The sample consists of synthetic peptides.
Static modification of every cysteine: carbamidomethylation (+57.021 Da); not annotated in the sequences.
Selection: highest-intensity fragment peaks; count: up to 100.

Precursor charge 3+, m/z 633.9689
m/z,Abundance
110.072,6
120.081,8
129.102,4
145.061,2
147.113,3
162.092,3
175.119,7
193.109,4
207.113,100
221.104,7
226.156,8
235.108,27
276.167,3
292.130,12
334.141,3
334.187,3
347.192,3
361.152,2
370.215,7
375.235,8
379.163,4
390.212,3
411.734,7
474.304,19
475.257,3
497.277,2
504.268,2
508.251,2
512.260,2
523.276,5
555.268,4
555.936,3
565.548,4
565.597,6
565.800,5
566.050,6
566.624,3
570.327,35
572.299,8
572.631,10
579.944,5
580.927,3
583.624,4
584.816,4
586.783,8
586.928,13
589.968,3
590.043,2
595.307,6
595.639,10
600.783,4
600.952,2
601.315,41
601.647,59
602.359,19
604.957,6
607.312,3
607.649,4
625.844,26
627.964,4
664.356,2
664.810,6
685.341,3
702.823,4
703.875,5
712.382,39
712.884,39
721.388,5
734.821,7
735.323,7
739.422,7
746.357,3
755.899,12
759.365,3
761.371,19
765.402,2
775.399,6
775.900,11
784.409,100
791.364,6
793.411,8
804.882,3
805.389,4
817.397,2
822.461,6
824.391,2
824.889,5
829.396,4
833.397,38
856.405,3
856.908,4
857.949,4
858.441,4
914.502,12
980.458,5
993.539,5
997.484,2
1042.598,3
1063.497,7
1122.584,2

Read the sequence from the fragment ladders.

Precursor: m/z 633.9689; charge: 3+; neutral mass: 1898.885 Da.

The y series is read from the C-terminus and starts from water plus a proton (19.018):
y1 175.119: +156.101 = R
y2 276.167: +101.048 = T
y3 375.235: +99.068 = V
y4 474.304: +99.069 = V
y5 602.359: +128.055 = Q
y6 739.422: +137.063 = H
Last y ion to MH+: 1160.47 = residues left unassigned

b series (read from the N-terminus; start 1.007, a proton):
b2 235.108: +234.101 = perhaps A + Y, or F + S, or H + P (order unknown)
b3 292.130: +57.022 = G
b4 379.163: +87.033 = S
b? 746.357: +367.194 = residues left unassigned
b? 817.397: +71.040 = A
b? 980.458: +163.061 = Y

Across the two ladders, b 980.458 to the complement of y 739.422: 181.02 = T(+79.97)

Reading, N- to C-terminus: <gap 234.101>GS<gap 367.194>AYT(ph)HQVVTR (unresolved stretches are given as masses).

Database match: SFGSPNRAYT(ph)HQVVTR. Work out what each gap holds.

234.101: SF, 234.100 by calculation
367.194: PNR, 367.197 by calculation
Whole peptide: calculated 1898.879 Da, measured 1898.885.

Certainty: 99%
What each peak is: 110.072 -> Imm-H, 120.081 -> Imm-F, 145.061 -> internal-GS, 175.119 -> y1, 207.113 -> a2, 235.108 -> b2, 276.167 -> y2, 292.130 -> b3, 361.152 -> b4-H2O, 370.215 -> y6++, 375.235 -> y3, 379.163 -> b4, 411.734 -> y7-H3PO4++, 474.304 -> y4, 555.936 -> y14+++, 600.783 -> b11-H3PO4++, 601.315 -> prec-H3PO4+++, 601.647 -> prec-H3PO4+++ isotope, 602.359 -> y5, 604.957 -> y15+++, 627.964 -> prec-H2O+++, 664.810 -> b12-H3PO4++, 712.382 -> y12-H3PO4++, 712.884 -> y12-H3PO4++ isotope, 739.422 -> y6, 746.357 -> b7, 755.899 -> y13-H3PO4++, 761.371 -> y12++, 784.409 -> y14-H3PO4++, 804.882 -> y13++, 805.389 -> y13++ isotope, 817.397 -> b8, 822.461 -> y7-H3PO4, 824.391 -> y14-H2O++, 824.889 -> y14-NH3++, 833.397 -> y14++, 857.949 -> y15-H3PO4++, 858.441 -> y15-H3PO4++ isotope, 980.458 -> b9, 1063.497 -> b10-H3PO4